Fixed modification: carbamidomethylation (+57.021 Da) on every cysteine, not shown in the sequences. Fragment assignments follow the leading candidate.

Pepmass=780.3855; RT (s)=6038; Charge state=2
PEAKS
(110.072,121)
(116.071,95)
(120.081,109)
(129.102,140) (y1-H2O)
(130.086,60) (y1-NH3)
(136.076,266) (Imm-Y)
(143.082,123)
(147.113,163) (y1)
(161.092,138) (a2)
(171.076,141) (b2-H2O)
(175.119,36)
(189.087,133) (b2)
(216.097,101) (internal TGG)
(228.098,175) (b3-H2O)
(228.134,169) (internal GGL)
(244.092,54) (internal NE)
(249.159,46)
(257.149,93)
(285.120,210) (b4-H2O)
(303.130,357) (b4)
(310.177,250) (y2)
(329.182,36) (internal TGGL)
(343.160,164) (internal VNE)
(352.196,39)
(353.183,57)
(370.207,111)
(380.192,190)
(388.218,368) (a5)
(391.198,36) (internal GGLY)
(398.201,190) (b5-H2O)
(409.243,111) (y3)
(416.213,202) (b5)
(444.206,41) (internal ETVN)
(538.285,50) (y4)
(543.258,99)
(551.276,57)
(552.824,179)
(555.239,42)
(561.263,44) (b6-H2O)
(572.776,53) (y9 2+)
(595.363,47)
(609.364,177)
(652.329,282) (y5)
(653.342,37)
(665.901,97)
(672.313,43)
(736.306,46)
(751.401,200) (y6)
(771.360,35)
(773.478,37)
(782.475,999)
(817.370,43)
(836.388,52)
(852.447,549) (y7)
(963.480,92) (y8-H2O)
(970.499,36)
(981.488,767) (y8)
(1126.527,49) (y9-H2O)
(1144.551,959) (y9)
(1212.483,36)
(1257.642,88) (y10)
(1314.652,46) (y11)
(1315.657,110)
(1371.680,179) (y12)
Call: STGGLYETVNEVYK, probability 0.99
Modified residues: none; Error: +3.2 ppm; Intensity explained: 68%; From protein: Dedicator of cytokinesis protein 8 (DOCK8, Q8NF50); Residues: 1740-1753; Organism: Homo sapiens; Observed mass: 1558.756 Da; Stretches of unproven order: S1-T2

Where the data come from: Sample origin: Homo sapiens. The sample: material: peripheral blood mononuclear cell nuclear extract; treatment: none (nuclear proteome); extract: nuclear extract, FASP digest; method: label-free, SAX fractionation; fraction: SAX pH 4. Precursors were fragmented using HCD.